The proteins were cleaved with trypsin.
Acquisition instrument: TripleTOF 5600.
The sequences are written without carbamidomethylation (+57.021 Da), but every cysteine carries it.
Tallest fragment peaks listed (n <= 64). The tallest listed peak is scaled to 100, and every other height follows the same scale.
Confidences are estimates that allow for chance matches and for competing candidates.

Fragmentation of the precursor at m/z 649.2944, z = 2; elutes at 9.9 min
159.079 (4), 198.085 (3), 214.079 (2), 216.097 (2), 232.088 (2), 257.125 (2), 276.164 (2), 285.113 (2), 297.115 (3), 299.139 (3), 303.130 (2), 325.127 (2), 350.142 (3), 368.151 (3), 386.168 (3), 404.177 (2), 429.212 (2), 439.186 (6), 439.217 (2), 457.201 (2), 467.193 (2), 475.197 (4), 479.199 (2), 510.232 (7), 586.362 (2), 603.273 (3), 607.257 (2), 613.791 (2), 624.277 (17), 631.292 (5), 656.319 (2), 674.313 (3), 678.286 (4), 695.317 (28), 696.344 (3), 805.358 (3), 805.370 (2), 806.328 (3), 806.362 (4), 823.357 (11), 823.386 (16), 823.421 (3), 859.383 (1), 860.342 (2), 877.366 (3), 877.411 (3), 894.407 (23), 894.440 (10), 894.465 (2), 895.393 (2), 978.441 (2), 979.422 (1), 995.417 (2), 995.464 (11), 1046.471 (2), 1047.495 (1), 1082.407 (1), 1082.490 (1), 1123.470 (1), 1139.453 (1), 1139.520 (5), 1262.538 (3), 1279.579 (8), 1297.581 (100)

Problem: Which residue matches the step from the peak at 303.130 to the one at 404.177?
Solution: The peaks are 101.047 apart, matching threonine (T) with residue mass 101.048.

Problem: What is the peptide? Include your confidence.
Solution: ASGSTAQANAM(+31.99)TR (probable, 90%)

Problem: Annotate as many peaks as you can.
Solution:
mz,ion
1297.581,prec
695.317,y6
894.407,y8
624.277,y5
823.386,y7
995.464,y9
510.232,y4
1139.520,y11
159.079,b2
806.362,y7-NH3
678.286,y6-NH3
386.168,b5-H2O
877.366,y8-NH3
603.273,b7
805.358,y7-H2O
198.085,b3-H2O
674.313,b8
276.164,y2
457.201,b6-H2O
257.125,int(ANA)
303.130,b4
978.441,y9-NH3
216.097,b3
607.257,y5-NH3
404.177,b5
859.383,b10
1123.470,b12
1082.490,y10

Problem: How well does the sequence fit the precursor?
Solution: The calculated m/z is 649.2937, so the error is +1.1 ppm.

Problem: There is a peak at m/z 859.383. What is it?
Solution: It is b10 at m/z 859.383: the first 10 residues (ASGSTAQANA), charge 1+.